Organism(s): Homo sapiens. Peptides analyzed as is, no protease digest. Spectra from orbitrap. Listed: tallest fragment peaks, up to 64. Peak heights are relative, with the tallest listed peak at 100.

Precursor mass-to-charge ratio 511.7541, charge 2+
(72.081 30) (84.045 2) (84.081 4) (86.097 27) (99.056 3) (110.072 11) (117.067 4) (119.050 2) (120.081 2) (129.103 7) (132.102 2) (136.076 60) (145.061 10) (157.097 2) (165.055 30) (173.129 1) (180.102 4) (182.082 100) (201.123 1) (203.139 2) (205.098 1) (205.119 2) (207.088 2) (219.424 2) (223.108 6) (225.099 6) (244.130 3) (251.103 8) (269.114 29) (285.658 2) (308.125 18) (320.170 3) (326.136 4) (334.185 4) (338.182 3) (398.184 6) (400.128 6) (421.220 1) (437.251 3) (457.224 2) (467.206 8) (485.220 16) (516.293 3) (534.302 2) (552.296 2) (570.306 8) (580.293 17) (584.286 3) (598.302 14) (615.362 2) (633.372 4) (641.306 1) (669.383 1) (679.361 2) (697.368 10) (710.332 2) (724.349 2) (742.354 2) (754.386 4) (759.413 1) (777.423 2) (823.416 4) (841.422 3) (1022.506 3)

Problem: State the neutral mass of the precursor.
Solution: The calculation (m/z − 1.00728) × 2 returns 1021.494 Da.

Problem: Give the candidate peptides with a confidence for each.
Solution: LM[Oxidation]HSIVGSY
Match confidence: very strong, 99%
Next best: none in contention

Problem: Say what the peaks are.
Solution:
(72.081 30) [V immonium] (84.045 2) [?] (84.081 4) [?] (86.097 27) [L/I immonium] (99.056 3) [?] (110.072 11) [H immonium] (117.067 4) [internal GS-CO] (119.050 2) [?] (120.081 2) [?] (129.103 7) [internal VG-CO] (132.102 2) [?] (136.076 60) [Y immonium] (145.061 10) [internal GS] (157.097 2) [internal VG] (165.055 30) [?] (173.129 1) [internal SI-CO] (180.102 4) [?] (182.082 100) [y1] (201.123 1) [internal SI] (203.139 2) [?] (205.098 1) [?] (205.119 2) [?] (207.088 2) [internal HS-H2O] (219.424 2) [?] (223.108 6) [?] (225.099 6) [internal HS] (244.130 3) [internal VGS] (251.103 8) [y2-H2O] (269.114 29) [y2] (285.658 2) [?] (308.125 18) [y3-H2O] (320.170 3) [internal HSI-H2O] (326.136 4) [y3] (334.185 4) [b3-CH4SO] (338.182 3) [internal HSI] (398.184 6) [b3] (400.128 6) [?] (421.220 1) [b8++] (437.251 3) [internal HSIV] (457.224 2) [a4] (467.206 8) [b4-H2O] (485.220 16) [b4] (516.293 3) [?] (534.302 2) [b5-CH4SO] (552.296 2) [?] (570.306 8) [a5] (580.293 17) [b5-H2O] (584.286 3) [?] (598.302 14) [b5] (615.362 2) [?] (633.372 4) [b6-CH4SO] (641.306 1) [?] (669.383 1) [?] (679.361 2) [b6-H2O] (697.368 10) [b6] (710.332 2) [?] (724.349 2) [?] (742.354 2) [?] (754.386 4) [b7] (759.413 1) [?] (777.423 2) [b8-CH4SO] (823.416 4) [b8-H2O] (841.422 3) [b8] (1022.506 3) [?]

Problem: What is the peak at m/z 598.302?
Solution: You are looking at b5 at m/z 598.302, which corresponds to the first 5 residues (LMHSI), charge 1+.

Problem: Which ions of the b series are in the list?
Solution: b3, b4, b5, b6, b7 and b8.

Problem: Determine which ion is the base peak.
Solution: Identity of m/z 182.082: y1 - the last residue (Y), charge 1+.